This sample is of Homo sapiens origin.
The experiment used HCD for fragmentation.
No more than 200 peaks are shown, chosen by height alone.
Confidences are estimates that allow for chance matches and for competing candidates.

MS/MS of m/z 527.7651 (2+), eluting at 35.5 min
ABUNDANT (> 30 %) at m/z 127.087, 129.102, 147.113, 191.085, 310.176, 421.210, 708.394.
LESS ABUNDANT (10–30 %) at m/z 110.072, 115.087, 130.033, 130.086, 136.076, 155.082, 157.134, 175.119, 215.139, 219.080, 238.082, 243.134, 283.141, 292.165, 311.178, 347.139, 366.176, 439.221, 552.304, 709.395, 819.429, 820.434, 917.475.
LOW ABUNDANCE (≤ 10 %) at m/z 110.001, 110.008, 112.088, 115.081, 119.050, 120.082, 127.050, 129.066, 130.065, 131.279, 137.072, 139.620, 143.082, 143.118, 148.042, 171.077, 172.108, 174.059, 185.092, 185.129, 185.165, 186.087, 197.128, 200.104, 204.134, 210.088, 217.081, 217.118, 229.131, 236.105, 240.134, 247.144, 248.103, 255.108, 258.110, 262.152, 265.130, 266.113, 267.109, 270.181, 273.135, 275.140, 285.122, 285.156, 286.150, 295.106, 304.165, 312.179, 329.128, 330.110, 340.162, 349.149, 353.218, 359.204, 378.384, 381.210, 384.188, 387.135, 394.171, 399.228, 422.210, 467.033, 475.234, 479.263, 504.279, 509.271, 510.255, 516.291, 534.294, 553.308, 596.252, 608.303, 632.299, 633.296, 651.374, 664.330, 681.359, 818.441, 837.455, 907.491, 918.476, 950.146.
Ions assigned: 147.113 is y1 +K, 310.176 is y2 +Y, 439.221 is y3 +E, 552.304 is y4 +I, 651.374 is y5 +V, 708.394 is y6 +G, 907.491 is y8 +AQ, 219.080 is b2 +M(ox)A, 347.139 is b3 +Q, 129.102 is y1-H2O, 130.086 is y1-NH3, 292.165 is y2-H2O, 421.210 is y3-H2O, 534.294 is y4-H2O, 818.441 is y7-H2O, 819.429 is y7-NH3, 155.082 is b2-CH4SO, 283.141 is b3-CH4SO, 329.128 is b3-H2O, 330.110 is b3-NH3, 340.162 is b4-CH4SO, 387.135 is b4-NH3, 681.359 is b7-CH4SO, 191.085 is a2, 172.108 is internal AQ-CO, 186.087 is internal QG, 200.104 is internal AQ, 215.139 is internal IE-CO, 243.134 is internal IE, 270.181 is internal GVI, 285.156 is internal QGV, 136.076 is imm(Y), 311.178 is y2 M+1, 312.179 is y2 M+2, 422.210 is y3-H2O M+1, 553.308 is y4 M+1, 709.395 is y6 M+1, 820.434 is y7-NH3 M+1
Best match: M(ox)AQGVIEYK (prob. 50%); alternatively M(ox)AQGVLEYK (prob. 50%)
The I/L forms fit the peaks equally well.
Precursor neutral mass: 1053.516 Da